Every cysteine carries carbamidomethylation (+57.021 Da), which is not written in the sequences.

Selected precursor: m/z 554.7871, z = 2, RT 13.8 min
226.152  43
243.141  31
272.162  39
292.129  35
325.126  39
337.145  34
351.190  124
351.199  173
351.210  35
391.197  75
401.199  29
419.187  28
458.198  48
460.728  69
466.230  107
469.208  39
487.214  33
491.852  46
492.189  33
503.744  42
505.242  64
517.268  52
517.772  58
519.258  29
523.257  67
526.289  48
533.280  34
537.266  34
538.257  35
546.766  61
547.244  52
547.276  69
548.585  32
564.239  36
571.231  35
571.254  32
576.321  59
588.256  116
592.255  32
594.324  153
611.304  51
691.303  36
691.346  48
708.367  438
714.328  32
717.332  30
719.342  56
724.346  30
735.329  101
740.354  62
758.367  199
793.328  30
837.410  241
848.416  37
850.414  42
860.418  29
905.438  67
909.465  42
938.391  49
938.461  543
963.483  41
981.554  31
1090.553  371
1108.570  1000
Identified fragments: y3 +FGK (351.20), y4 +D (466.23), y5 +K (594.32), y6 +N (708.37), y7 +E (837.41), y8 +T (938.46), b3 +GLT (272.16), b4 +E (401.20), b7 +NKD (758.37), b8 +F (905.44), y6-NH3 (691.35), y8-H2O 2+ (460.73), y9-H2O 2+ (517.27), b7-H2O (740.35), p (1108.57), int(KDF) (391.20), int(ENKD) (487.21), int(NKDF) (505.24), y9-H2O 2+ isotope (517.77)
Sequences that fit:
  GLTENKDFGK (99%)
Modified residues: none
Formula: C48H77N13O17
Error: +3.3 ppm
Bond coverage: 7 of 9
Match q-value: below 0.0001
Source protein: Outer membrane receptor proteins, mostly Fe transport (SAMN05444388_113112, A0A1M5UEQ7)
Protein positions: 95-104
Taxon: Flavobacterium johnsoniae
Precursor neutral mass: 1107.560 Da
Residues whose order the peaks leave open: G1-L2, G9-K10

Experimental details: Sample source (organism): Flavobacterium johnsoniae. Sample details: medium: CYE medium. Proteolysis: trypsin. Instrument = timsTOF Pro.